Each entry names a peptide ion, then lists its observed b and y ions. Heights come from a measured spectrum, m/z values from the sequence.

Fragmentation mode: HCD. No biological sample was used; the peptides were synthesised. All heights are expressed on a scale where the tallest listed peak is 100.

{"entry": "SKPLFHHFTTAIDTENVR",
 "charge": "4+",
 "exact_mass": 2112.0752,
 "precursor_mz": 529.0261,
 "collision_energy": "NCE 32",
 "peak_list": [[175.119, 23, "y1"], [216.134, 40, "b2"], [274.187, 13, "y2"], [309.664, 12, "y5^2"], [313.187, 1, "b3"], [367.177, 2, "y6^2"], [388.230, 65, "y3"], [424.232, 2, "b7^2"], [426.271, 1, "b4"], [497.767, 6, "b8^2"], [499.261, 9, "b13^3"], [517.273, 62, "y4"], [548.290, 7, "b9^2"], [573.340, 2, "b5"], [598.814, 17, "b10^2"], [618.321, 76, "y5"], [633.323, 4, "y16^3"], [634.333, 64, "b11^2"], [690.875, 7, "b12^2"], [710.398, 3, "b6"], [733.348, 100, "y6"], [748.388, 9, "b13^2"], [846.432, 7, "y7"], [847.457, 6, "b7"], [863.433, 2, "b15^2"], [917.469, 2, "y8"], [994.526, 2, "b8"], [1267.658, 1, "b11"]]}

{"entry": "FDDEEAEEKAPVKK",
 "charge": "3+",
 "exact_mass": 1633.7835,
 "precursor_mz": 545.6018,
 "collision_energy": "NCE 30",
 "peak_list": [[147.113, 7, "y1"], [263.103, 14, "b2"], [275.208, 5, "y2"], [378.130, 4, "b3"], [400.255, 1, "y7^2"], [464.777, 1, "y8^2"], [471.329, 7, "y4"], [500.295, 8, "y9^2"], [542.366, 5, "y5"], [564.817, 12, "y10^2"], [629.338, 20, "y11^2"], [670.461, 3, "y6"], [686.851, 100, "y12^2"], [799.504, 4, "y7"], [928.546, 3, "y8"], [999.583, 2, "y9"]]}

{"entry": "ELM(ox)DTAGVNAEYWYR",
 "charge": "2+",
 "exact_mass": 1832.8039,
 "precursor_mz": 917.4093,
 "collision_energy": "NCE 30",
 "peak_list": [[175.119, 13, "y1"], [243.134, 7, "b2"], [338.182, 19, "y2"], [390.169, 11, "b3"], [505.196, 4, "b4"], [524.262, 24, "y3"], [606.244, 6, "b5"], [677.281, 4, "b6"], [687.325, 29, "y4"], [734.303, 4, "b7"], [796.346, 1, "y13^2"], [816.367, 16, "y5"], [833.371, 3, "b8"], [887.405, 21, "y6"], [1001.448, 75, "y7"], [1018.451, 1, "b10"], [1100.516, 18, "y8"], [1157.537, 100, "y9"], [1228.575, 59, "y10"], [1329.622, 20, "y11"], [1444.649, 26, "y12"], [1591.685, 3, "y13"]]}

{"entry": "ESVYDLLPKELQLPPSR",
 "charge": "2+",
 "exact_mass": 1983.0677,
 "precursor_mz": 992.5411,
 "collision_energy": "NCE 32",
 "peak_list": [[175.119, 4, "y1"], [217.082, 3, "b2"], [316.150, 7, "b3"], [359.204, 1, "y3"], [456.257, 39, "y4"], [569.341, 6, "y5"], [582.840, 12, "y10^2"], [594.241, 10, "b5"], [639.382, 1, "y11^2"], [695.924, 6, "y12^2"], [697.399, 4, "y6"], [707.325, 11, "b6"], [753.438, 1, "y13^2"], [810.483, 8, "y7"], [820.409, 5, "b7"], [834.970, 6, "y14^2"], [939.526, 8, "y8"], [1067.621, 4, "y9"], [1164.674, 100, "y10"], [1174.599, 1, "b10"], [1277.758, 16, "y11"], [1390.842, 4, "y12"], [1505.869, 4, "y13"]]}

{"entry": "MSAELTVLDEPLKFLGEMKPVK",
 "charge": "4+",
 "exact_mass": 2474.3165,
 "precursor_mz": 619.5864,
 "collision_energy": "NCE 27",
 "peak_list": [[147.113, 5, "y1"], [219.080, 22, "b2"], [290.117, 6, "b3"], [343.234, 9, "y3"], [419.159, 8, "b4"], [462.944, 6, "y12^3"], [544.301, 7, "y14^3"], [581.995, 19, "y15^3"], [615.018, 5, "y16^3"], [648.701, 21, "y17^3"], [686.395, 23, "y18^3"], [693.913, 39, "y12^2"], [729.410, 13, "y19^3"], [753.089, 24, "y20^3"], [758.434, 22, "y13^2"], [782.099, 39, "y21^3"], [788.433, 22, "y7"], [815.947, 80, "y14^2"], [872.489, 100, "y15^2"], [922.023, 49, "y16^2"], [972.547, 72, "y17^2"], [1029.089, 30, "y18^2"], [1048.586, 6, "y9"], [1093.611, 7, "y19^2"]]}

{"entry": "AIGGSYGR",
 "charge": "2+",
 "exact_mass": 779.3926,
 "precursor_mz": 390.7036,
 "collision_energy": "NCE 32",
 "peak_list": [[175.119, 20, "y1"], [185.128, 6, "b2"], [232.140, 2, "y2"], [395.204, 3, "y3"], [482.236, 2, "y4"], [539.257, 6, "y5"], [596.279, 100, "y6"], [709.363, 1, "y7"]]}

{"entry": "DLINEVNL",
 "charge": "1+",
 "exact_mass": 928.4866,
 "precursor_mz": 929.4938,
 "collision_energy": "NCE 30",
 "peak_list": [[229.118, 82, "b2"], [246.145, 17, "y2"], [342.202, 50, "b3"], [345.213, 10, "y3"], [456.245, 52, "b4"], [585.288, 100, "b5"], [588.299, 5, "y5"], [684.356, 18, "b6"]]}

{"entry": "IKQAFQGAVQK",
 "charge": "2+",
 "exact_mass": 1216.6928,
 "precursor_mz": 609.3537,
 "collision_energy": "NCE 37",
 "peak_list": [[147.113, 45, "y1"], [242.186, 64, "b2"], [275.171, 58, "y2"], [370.245, 57, "b3"], [374.240, 45, "y3"], [422.737, 3, "b8^2"], [441.282, 9, "b4"], [445.277, 20, "y4"], [502.298, 83, "y5"], [552.812, 40, "y10^2"], [588.350, 6, "b5"], [630.357, 32, "y6"], [716.409, 5, "b6"], [777.425, 64, "y7"], [844.468, 10, "b8"], [848.462, 100, "y8"], [976.521, 80, "y9"], [1104.616, 8, "y10"]]}

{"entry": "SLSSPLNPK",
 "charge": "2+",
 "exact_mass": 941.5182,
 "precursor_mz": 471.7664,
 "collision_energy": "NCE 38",
 "peak_list": [[147.113, 19, "y1"], [201.123, 53, "b2"], [244.166, 100, "y2"], [284.676, 19, "y5^2"], [288.155, 6, "b3"], [328.192, 1, "y6^2"], [358.208, 52, "y3"], [471.293, 10, "y4"], [568.345, 62, "y5"], [655.377, 15, "y6"], [742.409, 39, "y7"]]}

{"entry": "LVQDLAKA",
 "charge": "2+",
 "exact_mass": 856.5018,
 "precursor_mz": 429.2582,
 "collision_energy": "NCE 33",
 "peak_list": [[213.160, 55, "b2"], [218.150, 100, "y2"], [289.187, 65, "y3"], [323.182, 4, "y6^2"], [372.716, 6, "y7^2"], [402.271, 37, "y4"], [456.245, 11, "b4"], [517.298, 55, "y5"], [645.357, 97, "y6"], [744.425, 51, "y7"]]}

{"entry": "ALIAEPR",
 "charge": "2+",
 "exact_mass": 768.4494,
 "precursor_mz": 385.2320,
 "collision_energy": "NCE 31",
 "peak_list": [[175.119, 6, "y1"], [185.128, 34, "b2"], [272.172, 73, "y2"], [293.171, 4, "y5^2"], [298.213, 2, "b3"], [401.214, 12, "y3"], [472.251, 87, "y4"], [585.336, 100, "y5"], [698.420, 2, "y6"]]}

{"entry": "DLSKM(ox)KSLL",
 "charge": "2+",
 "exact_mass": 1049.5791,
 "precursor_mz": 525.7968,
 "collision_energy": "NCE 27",
 "peak_list": [[132.102, 28, "y1"], [229.118, 72, "b2"], [245.186, 33, "y2"], [316.150, 13, "b3"], [360.191, 4, "b6^2"], [368.225, 11, "y6^2"], [403.707, 17, "b7^2"], [411.741, 100, "y7^2"], [444.245, 7, "b4"], [460.250, 85, "b8^2"], [460.313, 7, "y4"], [468.283, 70, "y8^2"], [591.281, 7, "b5"], [607.348, 22, "y5"], [719.376, 19, "b6"], [735.443, 19, "y6"], [806.408, 19, "b7"], [822.475, 70, "y7"], [919.492, 11, "b8"]]}